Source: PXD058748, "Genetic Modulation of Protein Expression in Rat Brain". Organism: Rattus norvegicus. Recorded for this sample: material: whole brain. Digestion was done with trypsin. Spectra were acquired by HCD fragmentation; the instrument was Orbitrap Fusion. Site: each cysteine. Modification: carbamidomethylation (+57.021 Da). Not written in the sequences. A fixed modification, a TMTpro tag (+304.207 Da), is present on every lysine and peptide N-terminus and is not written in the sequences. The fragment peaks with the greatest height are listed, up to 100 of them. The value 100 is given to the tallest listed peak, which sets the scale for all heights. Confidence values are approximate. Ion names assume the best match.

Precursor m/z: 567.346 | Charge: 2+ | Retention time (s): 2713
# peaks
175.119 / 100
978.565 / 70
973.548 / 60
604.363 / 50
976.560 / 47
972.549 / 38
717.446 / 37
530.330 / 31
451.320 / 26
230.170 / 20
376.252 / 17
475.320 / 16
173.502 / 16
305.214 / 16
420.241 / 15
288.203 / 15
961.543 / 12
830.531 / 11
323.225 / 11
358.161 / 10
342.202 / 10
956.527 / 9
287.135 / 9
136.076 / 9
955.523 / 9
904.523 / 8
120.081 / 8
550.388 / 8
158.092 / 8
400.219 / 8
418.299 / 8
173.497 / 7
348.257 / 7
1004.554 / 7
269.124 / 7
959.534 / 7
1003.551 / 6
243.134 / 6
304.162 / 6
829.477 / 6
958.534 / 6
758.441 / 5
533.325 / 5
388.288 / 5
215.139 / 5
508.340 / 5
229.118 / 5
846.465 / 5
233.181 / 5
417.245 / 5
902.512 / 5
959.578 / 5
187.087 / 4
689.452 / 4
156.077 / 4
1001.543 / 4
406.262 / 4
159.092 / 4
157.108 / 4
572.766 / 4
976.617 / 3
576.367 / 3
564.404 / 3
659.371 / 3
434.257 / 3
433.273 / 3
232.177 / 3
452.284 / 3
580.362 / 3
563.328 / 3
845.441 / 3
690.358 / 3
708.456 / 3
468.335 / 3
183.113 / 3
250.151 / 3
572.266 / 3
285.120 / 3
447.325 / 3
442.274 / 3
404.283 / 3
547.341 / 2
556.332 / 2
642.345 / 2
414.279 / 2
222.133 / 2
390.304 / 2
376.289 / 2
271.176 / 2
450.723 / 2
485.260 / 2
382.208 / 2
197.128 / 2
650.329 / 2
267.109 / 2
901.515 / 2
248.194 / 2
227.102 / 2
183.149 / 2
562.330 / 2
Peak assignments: {"175.119": "y1 +R", "304.162": "y2 +E", "417.245": "y3 +L", "530.330": "y4 +L", "659.371": "y5 +E", "758.441": "y6 +V", "376.252": "b1 +A", "475.320": "b2 +V", "604.363": "b3 +E", "717.446": "b4 +L", "830.531": "b5 +L", "959.578": "b6 +E", "157.108": "y1-H2O", "158.092": "y1-NH3", "287.135": "y2-NH3", "400.219": "y3-NH3", "642.345": "y5-NH3", "348.257": "a1", "447.325": "a2", "576.367": "a3", "689.452": "a4", "342.202": "int. VEL", "485.260": "int. ELLE", "305.214": "whole tag"}
Ranking: {"AVELLER": "75%", "AVEILER": "20%"}
Mass alone cannot separate the I and L versions.
Observed mass: 1132.677 Da